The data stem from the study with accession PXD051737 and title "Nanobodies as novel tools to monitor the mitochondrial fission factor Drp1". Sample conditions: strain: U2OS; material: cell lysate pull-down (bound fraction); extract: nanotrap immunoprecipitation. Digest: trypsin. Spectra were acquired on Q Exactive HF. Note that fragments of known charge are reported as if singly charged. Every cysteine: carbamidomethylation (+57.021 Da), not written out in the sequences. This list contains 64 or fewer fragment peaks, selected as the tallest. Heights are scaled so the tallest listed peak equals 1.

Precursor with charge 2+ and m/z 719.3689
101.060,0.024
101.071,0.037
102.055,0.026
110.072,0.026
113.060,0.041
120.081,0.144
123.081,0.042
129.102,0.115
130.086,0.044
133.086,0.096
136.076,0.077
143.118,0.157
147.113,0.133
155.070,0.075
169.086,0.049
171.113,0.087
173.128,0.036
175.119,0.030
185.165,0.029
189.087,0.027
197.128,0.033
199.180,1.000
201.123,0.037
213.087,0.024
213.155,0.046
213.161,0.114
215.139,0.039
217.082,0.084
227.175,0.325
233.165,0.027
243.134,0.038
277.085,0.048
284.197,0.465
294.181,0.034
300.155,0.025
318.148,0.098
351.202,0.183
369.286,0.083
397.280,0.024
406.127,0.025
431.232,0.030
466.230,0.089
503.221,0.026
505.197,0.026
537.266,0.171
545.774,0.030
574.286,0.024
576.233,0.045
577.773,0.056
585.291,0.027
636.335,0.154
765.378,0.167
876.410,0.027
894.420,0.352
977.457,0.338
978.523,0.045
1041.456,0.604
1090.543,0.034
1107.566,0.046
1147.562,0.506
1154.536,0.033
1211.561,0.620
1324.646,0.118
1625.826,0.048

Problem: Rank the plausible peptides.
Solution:
- IIGIM(ox)EEVADGFK (prob. 0.99)

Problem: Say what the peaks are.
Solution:
immonium E: 102.055
immonium F: 120.081
y1-H2O: 129.102
y1-NH3: 130.086
internal-IG-CO: 143.118
y1: 147.113
internal-IG: 171.113
a2: 199.180
b2: 227.175
internal-M(ox)E: 277.085
b3: 284.197
y2: 294.181
internal-EVA: 300.155
internal-GIM(ox): 318.148
y3: 351.202
a4: 369.286
b4: 397.280
internal-M(ox)EE: 406.127
internal-IGIM(ox): 431.232
y4: 466.230
internal-M(ox)EEV: 505.197
y5: 537.266
y10-CH4SO++: 545.774
y10++: 577.773
y6: 636.335
y7: 765.378
y8-H2O: 876.410
y8: 894.420
y9-CH4SO: 977.457
y9: 1041.456
y10-CH4SO: 1090.543
y11-CH4SO: 1147.562
y10: 1154.536
y11: 1211.561
y12: 1324.646

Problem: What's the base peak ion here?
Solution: m/z 199.180 is assigned as a2, that is, the first 2 residues (II), charge 1+, minus CO.

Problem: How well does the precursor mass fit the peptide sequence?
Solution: The m/z should be 719.3683 in theory, so the error is +0.8 ppm.